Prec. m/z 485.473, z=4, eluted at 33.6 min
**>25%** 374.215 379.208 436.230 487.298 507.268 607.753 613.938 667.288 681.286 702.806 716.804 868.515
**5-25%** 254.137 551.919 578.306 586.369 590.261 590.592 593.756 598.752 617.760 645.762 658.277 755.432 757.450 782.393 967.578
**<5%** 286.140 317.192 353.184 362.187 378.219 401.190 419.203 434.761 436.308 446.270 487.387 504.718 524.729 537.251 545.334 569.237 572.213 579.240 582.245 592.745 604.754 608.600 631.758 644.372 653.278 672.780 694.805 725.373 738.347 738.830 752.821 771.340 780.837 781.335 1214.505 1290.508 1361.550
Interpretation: VADLNAFAETSGFAAGFGR and a calcium ion in place of two protons (+37.947 Da), position not fixed by the fragments [0.90]
From protein: exoribonuclease II (MXAN_0024, Q1DGB6)
Location: 411-429
Species: Myxococcus xanthus
Peak labels:
254.137: y5 2+
286.140: b3
362.187: y3-NH3
379.208: y3
419.203: y4-NH3
436.230: y4
507.268: y5
569.237: y11 2+
578.306: y6
604.754: y12 2+
725.373: y7
782.393: y8
1214.505: b12

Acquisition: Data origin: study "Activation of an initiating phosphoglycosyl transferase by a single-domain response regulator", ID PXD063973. The origin of the sample is Myxococcus xanthus DK 1622. The sample: strain: DK1622 background; material: cells. Enzyme used for proteolysis: trypsin. Fragmentation was carried out by HCD, with Orbitrap Exploris 480 as the instrument.